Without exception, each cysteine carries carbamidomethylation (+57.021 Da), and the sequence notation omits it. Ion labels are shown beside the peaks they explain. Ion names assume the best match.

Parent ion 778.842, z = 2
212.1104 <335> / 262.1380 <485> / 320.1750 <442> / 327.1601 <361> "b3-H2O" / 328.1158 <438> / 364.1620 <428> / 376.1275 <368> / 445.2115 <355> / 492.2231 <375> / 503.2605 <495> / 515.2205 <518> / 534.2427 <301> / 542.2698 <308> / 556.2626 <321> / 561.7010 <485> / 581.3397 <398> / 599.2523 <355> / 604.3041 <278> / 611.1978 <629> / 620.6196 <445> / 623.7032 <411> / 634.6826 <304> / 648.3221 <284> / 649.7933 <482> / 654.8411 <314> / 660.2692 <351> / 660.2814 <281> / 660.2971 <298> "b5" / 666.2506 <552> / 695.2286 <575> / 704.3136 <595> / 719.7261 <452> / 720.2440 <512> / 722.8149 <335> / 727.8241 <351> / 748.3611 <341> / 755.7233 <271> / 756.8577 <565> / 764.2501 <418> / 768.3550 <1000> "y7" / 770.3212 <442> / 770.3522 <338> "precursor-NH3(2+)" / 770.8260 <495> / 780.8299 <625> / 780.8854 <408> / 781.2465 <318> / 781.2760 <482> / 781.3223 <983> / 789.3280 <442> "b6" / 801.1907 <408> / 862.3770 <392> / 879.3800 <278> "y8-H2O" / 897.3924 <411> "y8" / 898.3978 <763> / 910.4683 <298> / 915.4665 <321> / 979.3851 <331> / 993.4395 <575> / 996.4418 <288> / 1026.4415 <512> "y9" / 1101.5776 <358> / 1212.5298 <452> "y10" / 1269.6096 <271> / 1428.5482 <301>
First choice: KSEWEEAYTNSGR, highly likely, 90%
Formula: C66H97N19O25; Calculated mass: 1555.6903 Da; Matched intensity: 15%; Bonds covered: 4 of 12; Precursor neutral mass: 1555.669 Da

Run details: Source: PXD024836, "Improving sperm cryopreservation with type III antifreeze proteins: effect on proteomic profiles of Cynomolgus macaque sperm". The sample: organism: Macaca fascicularis; material: sperm. Protease used: trypsin. The peptides were measured on timsTOF Pro.